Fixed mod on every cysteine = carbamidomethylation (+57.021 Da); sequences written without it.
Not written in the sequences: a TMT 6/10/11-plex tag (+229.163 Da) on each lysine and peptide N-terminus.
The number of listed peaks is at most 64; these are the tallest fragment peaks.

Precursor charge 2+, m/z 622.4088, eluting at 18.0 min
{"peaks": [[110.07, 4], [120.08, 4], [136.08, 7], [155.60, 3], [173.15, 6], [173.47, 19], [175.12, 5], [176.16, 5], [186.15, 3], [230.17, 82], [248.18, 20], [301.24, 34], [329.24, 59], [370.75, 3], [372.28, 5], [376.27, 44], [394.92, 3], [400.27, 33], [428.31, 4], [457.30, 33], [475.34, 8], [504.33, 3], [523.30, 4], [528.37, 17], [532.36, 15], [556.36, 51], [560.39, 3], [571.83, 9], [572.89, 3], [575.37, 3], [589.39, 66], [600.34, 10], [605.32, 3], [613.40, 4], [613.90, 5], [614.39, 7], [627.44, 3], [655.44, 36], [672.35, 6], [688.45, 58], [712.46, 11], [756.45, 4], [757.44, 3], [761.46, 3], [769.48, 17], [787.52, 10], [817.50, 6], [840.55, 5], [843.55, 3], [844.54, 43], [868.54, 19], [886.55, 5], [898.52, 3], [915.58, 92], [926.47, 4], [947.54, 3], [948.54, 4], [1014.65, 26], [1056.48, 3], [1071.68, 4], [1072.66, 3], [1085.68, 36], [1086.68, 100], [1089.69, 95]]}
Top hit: VAGVVGGVK - almost certain, 99%
Mods: only the fixed ones; Elemental formula: C51[13C]8H104N12[15N]2O14; Calculated mass: 1242.8066 Da; Source protein: Nucleoporin NUP49 (NUP49, G0S4X2); Neutral mass: 1242.803 Da; Residues the ladder does not order: none
What each peak is: 376.27 (y1), 475.34 (y2), 532.36 (y3), 589.39 (y4), 688.45 (y5), 787.52 (y6), 844.54 (y7), 915.58 (y8), 329.24 (b1), 400.27 (b2), 457.30 (b3), 556.36 (b4), 655.44 (b5), 712.46 (b6), 769.48 (b7), 868.54 (b8), 301.24 (a1), 372.28 (a2), 528.37 (a4), 627.44 (a5), 840.55 (a8), 613.40 (p-H2O++), 613.90 (p-NH3++), 230.17 (cleaved tag)

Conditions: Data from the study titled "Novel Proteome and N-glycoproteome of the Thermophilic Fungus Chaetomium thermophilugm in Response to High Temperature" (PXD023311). Sample source (organism): Thermochaetoides thermophila. enzyme=trypsin. The instrument in this experiment was Q Exactive Plus; ions were fragmented by HCD.